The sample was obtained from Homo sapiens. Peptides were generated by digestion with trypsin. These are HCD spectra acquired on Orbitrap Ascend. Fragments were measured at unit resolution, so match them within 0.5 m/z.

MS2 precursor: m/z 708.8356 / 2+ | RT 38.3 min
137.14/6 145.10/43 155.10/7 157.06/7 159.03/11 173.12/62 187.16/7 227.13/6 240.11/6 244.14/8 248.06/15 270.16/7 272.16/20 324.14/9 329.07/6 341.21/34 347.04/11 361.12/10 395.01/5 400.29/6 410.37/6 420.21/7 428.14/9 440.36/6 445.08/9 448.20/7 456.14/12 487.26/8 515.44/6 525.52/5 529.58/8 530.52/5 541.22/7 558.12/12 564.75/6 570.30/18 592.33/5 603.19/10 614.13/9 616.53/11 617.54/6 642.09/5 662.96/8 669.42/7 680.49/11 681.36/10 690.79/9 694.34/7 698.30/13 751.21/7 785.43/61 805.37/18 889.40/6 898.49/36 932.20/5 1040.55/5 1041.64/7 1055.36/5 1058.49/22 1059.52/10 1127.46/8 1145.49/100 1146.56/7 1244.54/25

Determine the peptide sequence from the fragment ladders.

For the precursor at m/z 708.8356 in charge state 2+, the neutral mass is 1415.657 Da.

y series, reading in from the C-terminus, initial value water plus a proton (19.018):
y 341.21: +322.19 = an open gap
y 456.14: +114.93 = D
y 570.30: +114.16 = N
y 698.30: +128.00 = K/Q
y 785.43: +87.13 = S
y 898.49: +113.06 = L/I
y 1058.49: +160.00 = C(+57.02)
y 1145.49: +87.00 = S
y 1244.54: +99.05 = V
Going from the last y ion to the whole peptide (MH+): 172.12 = tentatively A + T, or D + G, order unknown

b ladder as read from the N-terminus, with a proton (1.007) as the base:
b2 173.12: +172.11 = tentatively A + T, or D + G, order unknown
b3 272.16: +99.04 = V

That gives <gap 172.11>VSC[Carbamidomethyl]LS(K/Q)ND<gap 322.19>; these steps do not settle the rest. Each L may be isoleucine.

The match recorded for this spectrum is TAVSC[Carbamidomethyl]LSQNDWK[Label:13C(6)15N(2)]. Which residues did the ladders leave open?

172.11: TA, 172.085 by calculation
322.19: WK[Label:13C(6)15N(2)], 322.188 by calculation
Peptide mass: 1415.659 Da (calculated).

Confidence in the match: 99%
Peak labels: 341.21 y2, 456.14 y3, 570.30 y4, 698.30 y5, 785.43 y6, 898.49 y7, 1058.49 y8, 1145.49 y9, 1244.54 y10, 173.12 b2, 272.16 b3, 137.14 y1-H2O, 324.14 y2-NH3, 1040.55 y8-H2O, 1127.46 y9-H2O, 145.10 a2, 244.14 a3, 159.03 imm W, 1059.52 y8 M+1, 1146.56 y9 M+1